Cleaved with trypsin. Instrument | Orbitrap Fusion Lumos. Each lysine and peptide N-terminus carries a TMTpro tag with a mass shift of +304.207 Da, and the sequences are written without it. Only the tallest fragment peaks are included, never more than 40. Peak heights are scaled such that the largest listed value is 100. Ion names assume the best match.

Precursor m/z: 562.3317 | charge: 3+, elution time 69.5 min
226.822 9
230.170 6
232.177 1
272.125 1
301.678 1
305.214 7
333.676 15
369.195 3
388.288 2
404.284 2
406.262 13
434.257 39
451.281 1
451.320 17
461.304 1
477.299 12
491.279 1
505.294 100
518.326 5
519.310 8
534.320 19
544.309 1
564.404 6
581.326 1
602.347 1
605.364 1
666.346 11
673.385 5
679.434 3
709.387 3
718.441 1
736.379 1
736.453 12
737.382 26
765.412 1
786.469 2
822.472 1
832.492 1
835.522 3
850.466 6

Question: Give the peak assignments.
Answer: 451.320 y1, 564.404 y2, 679.434 y3, 736.453 y4, 835.522 y5, 404.284 b1, 519.310 b2, 666.346 b3, 737.382 b4, 850.466 b5, 718.441 y4-H2O, 602.347 b3-CH4SO, 673.385 b4-CH4SO, 786.469 b5-CH4SO, 709.387 a4, 822.472 a5, 272.125 internal VGD, 305.214 intact tag

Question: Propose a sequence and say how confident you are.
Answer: VDM[Oxidation]ALVGDIK
Chance of being right: 99%

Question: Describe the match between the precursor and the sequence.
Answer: Since the calculated m/z is 562.3315, the error works out to +0.4 ppm.

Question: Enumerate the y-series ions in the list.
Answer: y1, y2, y3, y4 and y5.